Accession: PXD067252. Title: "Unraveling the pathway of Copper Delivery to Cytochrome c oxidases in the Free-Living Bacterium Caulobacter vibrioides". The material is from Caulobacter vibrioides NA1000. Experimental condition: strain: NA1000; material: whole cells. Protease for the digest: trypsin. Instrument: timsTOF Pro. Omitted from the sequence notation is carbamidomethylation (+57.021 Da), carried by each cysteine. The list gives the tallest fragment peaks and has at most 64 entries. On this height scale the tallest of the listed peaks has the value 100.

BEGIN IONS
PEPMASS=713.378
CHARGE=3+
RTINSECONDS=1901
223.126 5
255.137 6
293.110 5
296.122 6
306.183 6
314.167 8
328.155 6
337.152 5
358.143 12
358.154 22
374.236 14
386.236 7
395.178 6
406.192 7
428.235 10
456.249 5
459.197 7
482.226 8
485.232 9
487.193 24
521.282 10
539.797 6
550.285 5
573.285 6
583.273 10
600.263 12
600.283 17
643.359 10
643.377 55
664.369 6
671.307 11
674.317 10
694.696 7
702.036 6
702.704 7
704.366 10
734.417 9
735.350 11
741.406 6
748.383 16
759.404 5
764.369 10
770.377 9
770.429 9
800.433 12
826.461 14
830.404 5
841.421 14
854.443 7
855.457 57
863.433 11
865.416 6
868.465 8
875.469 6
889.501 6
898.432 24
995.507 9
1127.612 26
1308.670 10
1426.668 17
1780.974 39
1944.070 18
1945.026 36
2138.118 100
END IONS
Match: GHYELAVAGLSGKPDPTAVQK (confident)
Modifications: none
Elemental formula: C95H152N26O30
Calculated mass: 2137.1168 Da
Bonds covered: 12 of 20
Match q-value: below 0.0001
Protein match: Glucoamylase (CCNA_02365, A0A0H3C8W2)
Protein positions: 672-692
Protein's organism: Caulobacter vibrioides
Measured neutral mass: 2137.112 Da
Annotation: [(358.154, "b3"), (374.236, "y3"), (428.235, "y8++"), (459.197, "a4"), (482.226, "internal PDPTA"), (487.193, "b4"), (600.283, "b5"), (643.377, "y6"), (671.307, "b6"), (734.417, "y15++"), (748.383, "b15++"), (770.377, "b7"), (826.461, "y17++"), (841.421, "b8"), (855.457, "y8"), (898.432, "b9"), (1127.612, "y11"), (1780.974, "y18"), (1944.070, "y19"), (2138.118, "p")]